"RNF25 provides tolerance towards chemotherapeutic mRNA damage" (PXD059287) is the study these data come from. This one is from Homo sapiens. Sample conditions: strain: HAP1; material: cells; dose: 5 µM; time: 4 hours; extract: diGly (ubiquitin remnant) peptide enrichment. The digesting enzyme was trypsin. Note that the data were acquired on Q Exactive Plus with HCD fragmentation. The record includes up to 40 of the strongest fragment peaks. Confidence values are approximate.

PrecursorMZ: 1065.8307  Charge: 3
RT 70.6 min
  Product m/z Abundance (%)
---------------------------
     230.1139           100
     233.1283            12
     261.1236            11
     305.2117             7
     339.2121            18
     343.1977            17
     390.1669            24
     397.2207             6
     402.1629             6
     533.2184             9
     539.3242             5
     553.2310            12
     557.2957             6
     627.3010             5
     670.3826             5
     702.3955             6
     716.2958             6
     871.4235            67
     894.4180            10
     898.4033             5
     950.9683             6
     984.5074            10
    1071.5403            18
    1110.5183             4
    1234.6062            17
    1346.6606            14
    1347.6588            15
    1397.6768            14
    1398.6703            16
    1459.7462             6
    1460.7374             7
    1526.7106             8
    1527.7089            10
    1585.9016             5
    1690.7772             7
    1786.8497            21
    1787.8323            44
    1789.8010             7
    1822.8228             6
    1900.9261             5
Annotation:
| m/z | ion |
|---|---|
| 539.3242 | y5 |
| 702.3955 | y6 +Y |
| 1822.8228 | y15 |
| 402.1629 | b5 |
Interpretation: SGDAAIVDM[+15.9949]VPGK[+114.0429]PMC[+125.0477]VESFSDYPPLGR as its M+2 isotope (very weak, 30%); alternatively SGDAAIVDMVPGK[+114.0429]PM[+15.9949]C[+125.0477]VESFSDYPPLGR as its M+2 isotope (very weak, 5%); alternatively another sequence or form (moderate, 65%)
The doubt is over which residue is modified.